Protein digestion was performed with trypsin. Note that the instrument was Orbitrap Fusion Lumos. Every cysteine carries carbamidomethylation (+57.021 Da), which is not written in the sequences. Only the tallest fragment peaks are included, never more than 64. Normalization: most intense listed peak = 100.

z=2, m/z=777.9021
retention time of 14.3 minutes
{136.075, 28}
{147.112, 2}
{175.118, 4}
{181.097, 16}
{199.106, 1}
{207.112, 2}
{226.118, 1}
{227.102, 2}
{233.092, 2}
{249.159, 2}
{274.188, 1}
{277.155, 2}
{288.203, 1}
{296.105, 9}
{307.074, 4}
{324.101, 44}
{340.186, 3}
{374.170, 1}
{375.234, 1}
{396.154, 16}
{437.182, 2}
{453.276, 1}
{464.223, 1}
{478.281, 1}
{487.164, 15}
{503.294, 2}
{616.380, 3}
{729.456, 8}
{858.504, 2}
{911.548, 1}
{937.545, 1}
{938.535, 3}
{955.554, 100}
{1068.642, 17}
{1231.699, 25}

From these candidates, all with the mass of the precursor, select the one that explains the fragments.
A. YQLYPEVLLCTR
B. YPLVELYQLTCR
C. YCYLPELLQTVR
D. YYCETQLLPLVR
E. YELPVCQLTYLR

The answer is C.

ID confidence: high
Fragment ions: 136.075 = Y immonium; 175.118 = y1; 199.106 = internal PE-28; 227.102 = internal PE; 249.159 = internal YL-28; 274.188 = y2; 277.155 = internal YL; 296.105 = a2; 324.101 = b2; 340.186 = internal LPE; 375.234 = y3; 437.182 = internal CYL; 478.281 = y8^2+; 487.164 = b3; 503.294 = y4; 616.380 = y5; 729.456 = y6; 858.504 = y7; 937.545 = y8-18; 938.535 = y8-17; 955.554 = y8; 1068.642 = y9; 1231.699 = y10